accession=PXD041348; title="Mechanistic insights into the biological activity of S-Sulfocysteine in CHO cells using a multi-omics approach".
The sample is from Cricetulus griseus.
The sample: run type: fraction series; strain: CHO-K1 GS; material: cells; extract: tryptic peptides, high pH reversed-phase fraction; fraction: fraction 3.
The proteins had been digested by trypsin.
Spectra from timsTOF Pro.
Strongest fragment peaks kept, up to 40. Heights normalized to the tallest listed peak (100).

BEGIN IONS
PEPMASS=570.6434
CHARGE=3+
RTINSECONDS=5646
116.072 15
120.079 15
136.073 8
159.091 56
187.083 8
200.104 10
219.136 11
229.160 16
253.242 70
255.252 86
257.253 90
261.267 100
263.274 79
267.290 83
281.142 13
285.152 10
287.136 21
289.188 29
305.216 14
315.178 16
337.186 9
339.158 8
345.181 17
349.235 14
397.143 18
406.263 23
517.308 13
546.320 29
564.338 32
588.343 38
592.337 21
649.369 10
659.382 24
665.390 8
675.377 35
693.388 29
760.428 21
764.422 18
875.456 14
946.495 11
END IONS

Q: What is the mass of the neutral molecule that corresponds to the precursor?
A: Subtract 1.00728 from the m/z and multiply the result by 3: 1708.908 Da.

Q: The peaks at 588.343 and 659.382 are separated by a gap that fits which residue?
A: The observed gap, 71.039, agrees with the residue mass of alanine (A), 71.037.

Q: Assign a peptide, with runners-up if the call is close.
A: {"[+304.2071]-TWTAADTAAQITR": "confident, 99%"}

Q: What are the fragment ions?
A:
y(4)+ 517.308
y(5)+ 588.343
y(6)+ 659.382
y(7)+ 760.428
y(8)+ 875.456
y(9)+ 946.495
b(1)+ 406.263
b(2)+ 592.337
b(3)+ 693.388
b(4)+ 764.422
b(3)-H2O+ 675.377
a(2)+ 564.338
a(3)+ 665.390
immonium W 159.091
cleaved tag 305.216

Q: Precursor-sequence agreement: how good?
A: Expected m/z 570.6429; deviation +0.9 ppm.

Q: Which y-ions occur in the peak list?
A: y4, y5, y6, y7, y8 and y9.